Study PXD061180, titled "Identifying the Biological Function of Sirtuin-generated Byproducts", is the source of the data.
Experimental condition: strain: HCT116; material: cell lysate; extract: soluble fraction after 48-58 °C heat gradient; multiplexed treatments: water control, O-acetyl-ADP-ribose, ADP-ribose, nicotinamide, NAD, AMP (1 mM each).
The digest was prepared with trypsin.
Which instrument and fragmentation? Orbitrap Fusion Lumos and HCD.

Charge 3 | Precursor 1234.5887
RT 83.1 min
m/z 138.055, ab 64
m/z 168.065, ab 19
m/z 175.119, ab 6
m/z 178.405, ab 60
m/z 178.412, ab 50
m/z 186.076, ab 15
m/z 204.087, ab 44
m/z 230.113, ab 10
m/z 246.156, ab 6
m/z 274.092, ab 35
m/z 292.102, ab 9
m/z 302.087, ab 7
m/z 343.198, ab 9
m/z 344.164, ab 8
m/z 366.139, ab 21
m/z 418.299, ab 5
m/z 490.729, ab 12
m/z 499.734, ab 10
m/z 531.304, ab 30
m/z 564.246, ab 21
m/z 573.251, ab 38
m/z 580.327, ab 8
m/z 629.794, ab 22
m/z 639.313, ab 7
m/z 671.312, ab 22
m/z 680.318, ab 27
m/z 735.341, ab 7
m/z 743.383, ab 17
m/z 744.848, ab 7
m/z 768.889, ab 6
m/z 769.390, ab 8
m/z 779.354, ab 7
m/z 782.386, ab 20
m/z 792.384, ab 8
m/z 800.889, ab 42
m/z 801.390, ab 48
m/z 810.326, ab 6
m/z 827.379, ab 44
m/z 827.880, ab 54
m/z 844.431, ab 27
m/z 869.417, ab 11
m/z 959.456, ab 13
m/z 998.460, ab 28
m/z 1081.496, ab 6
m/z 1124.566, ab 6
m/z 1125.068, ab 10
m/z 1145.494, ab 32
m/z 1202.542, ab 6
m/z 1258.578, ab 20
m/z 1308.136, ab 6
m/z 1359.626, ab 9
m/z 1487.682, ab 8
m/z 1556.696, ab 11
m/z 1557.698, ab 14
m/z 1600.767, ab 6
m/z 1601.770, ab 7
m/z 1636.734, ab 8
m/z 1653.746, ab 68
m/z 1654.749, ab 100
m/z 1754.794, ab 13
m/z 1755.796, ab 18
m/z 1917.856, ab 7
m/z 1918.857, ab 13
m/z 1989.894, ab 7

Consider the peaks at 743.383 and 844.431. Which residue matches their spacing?
Measured gap 101.048 versus residue mass 101.048: a match to threonine (T).

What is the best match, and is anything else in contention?
[TMTpro]-STSSDSEM[Oxidation]ITQLLAYTPPQEQDDTPDWVAR
Est. probability: 0.99

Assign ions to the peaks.
175.119 [y1+]; 246.156 [y2+]; 531.304 [y4+]; 743.383 [y6+]; 844.431 [y7+]; 959.456 [y8+]; 1202.542 [y10+]; 1556.696 [y13+]; 1653.746 [y14+]; 827.379 [y14++]; 1754.794 [y15+]; 1917.856 [y16+]; 580.327 [b3+]; 782.386 [b5+]; 869.417 [b6+]; 998.460 [b7+]; 1145.494 [b8+]; 1258.578 [b9+]; 1359.626 [b10+]; 1487.682 [b11+]; 1600.767 [b12+]; 1636.734 [y14-NH3+]; 1081.496 [b8-CH4SO+]; 343.198 [internal-ITQ]; 827.880 [y14++ 13C]; 1557.698 [y13+ 13C]; 1601.770 [b12+ 13C]; 1654.749 [y14+ 13C]; 1755.796 [y15+ 13C]; 1918.857 [y16+ 13C]

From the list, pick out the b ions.
b3, b5, b6, b7, b8, b9, b10, b11 and b12.

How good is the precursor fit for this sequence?
The theoretical m/z is 1234.5864, which gives an error of +1.8 ppm.